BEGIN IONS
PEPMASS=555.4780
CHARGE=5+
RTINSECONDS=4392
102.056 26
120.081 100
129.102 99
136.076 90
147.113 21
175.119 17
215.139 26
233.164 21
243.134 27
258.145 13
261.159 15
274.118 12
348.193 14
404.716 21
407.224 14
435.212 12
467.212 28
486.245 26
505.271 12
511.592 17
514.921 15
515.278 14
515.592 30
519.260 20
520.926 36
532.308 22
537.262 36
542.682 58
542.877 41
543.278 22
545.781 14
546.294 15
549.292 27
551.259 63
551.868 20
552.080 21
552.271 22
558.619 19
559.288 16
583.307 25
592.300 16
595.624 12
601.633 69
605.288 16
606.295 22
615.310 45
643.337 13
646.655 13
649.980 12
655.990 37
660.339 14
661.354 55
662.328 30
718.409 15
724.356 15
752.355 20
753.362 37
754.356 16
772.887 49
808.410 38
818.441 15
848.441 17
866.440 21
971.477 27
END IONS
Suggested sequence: RRDETM(ox)QPAKPSFLEYFEQKEK
Match confidence: 0.99
Mods: oxidation on M6
Precursor error: -0.2 ppm
Intensity explained: 67%
Bonds covered: 11 of 21
Taxon: Homo sapiens
Measured neutral mass: 2772.354 Da
Peak labels:
147.113	y1+ +K
532.308	y4+ +QKE
661.354	y5+ +E
808.410	y6+ +F
404.716	y6++
971.477	y7+ +Y
486.245	y7++
724.356	y11++
772.887	y12++ +P
515.592	y12+++
467.212	b7++
551.259	b9++ +PA
615.310	b10++ +K
520.926	b13+++ +PSF
558.619	b14+++ +L
601.633	b15+++ +E
655.990	b16+++ +Y
129.102	y1-H2O+
258.145	y2-H2O+
515.278	y4-NH3+
643.337	y5-H2O+
606.295	b10-H2O++
542.682	p-CH4SO^5
551.868	p-H2O^5
552.080	p-NH3^5
215.139	int LE-CO
233.164	int FL-CO
243.134	int LE
261.159	int FL
348.193	int SFL
102.056	immonium E
120.081	immonium F
136.076	immonium Y

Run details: Species: Homo sapiens. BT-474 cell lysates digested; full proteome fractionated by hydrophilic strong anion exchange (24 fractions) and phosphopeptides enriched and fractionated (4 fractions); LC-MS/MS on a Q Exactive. The sample: material: cultured breast cancer cells; fraction: 01. The sample was digested using trypsin. Fragmentation technique: HCD.